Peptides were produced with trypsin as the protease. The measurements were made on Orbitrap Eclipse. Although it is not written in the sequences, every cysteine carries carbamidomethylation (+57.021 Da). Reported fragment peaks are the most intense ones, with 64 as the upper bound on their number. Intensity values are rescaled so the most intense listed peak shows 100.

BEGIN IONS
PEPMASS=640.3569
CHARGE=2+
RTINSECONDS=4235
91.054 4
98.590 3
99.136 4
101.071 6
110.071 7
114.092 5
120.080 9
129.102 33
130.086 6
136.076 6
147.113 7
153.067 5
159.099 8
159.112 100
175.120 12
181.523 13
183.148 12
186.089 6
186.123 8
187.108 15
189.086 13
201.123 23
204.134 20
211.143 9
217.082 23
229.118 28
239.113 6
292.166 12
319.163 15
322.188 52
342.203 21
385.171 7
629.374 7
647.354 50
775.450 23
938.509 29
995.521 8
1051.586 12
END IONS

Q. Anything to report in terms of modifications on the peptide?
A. No reportable modification.

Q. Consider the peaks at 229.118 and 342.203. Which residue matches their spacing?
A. The distance between the peaks is 113.085, which fits the residue mass of leucine or isoleucine (L/I), 113.084.

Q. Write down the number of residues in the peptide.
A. The peptide is 10 residues long.

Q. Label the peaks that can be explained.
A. 175.120 = y1 | 322.188 = y2 | 647.354 = y5 | 775.450 = y6 | 938.509 = y7 | 1051.586 = y8 | 229.118 = b2 | 342.203 = b3 | 201.123 = a2 | 183.148 = internal-PI-CO | 211.143 = internal-PI | 292.166 = internal-YK | 120.080 = imm. F | 136.076 = imm. Y

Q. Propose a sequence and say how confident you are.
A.
  DILYKPIDFR, 99%

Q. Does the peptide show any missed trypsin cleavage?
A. No missed cleavages.